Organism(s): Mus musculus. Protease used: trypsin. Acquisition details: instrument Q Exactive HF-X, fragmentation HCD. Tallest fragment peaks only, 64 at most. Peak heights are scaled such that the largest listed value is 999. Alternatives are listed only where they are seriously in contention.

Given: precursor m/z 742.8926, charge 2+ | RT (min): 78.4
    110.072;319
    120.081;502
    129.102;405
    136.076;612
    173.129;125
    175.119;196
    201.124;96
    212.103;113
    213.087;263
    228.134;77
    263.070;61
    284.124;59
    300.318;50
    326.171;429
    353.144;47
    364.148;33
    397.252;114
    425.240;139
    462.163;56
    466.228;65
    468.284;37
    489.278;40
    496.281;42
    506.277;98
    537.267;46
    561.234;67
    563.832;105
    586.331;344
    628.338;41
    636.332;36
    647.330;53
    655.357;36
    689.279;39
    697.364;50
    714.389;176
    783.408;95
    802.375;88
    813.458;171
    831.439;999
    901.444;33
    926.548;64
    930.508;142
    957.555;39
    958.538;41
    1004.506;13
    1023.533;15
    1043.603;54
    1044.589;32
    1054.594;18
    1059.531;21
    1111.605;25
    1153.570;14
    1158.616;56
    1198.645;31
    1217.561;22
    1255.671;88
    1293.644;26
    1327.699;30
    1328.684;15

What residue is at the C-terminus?
R, that is, arginine.

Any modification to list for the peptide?
No, nothing to report.

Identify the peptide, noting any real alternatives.
ASAPDLVPLDLSMR
How sure: 0.99
Alternatives: -

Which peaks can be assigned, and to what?
y1 (175.119); b3-H2O (212.103); internal-APD (284.124); internal-PDL (326.171); internal-PDLV (425.240); y4 (506.277); b6-H2O (537.267); y11^2+ (628.338); b7-H2O (636.332); y7 (831.439); y8 (930.508); y9 (1043.603); y10 (1158.616); y11 (1255.671)

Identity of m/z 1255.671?
m/z 1255.671: y11, the last 11 residues (PDLVPLDLSMR), charge 1+.

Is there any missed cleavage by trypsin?
No, none.

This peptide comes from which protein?
Zinc finger protein 516 (Znf516, Q7TSH3), residues 719 to 732.

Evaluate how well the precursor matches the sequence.
The deviation from the calculated m/z of 742.8925 is +0.1 ppm.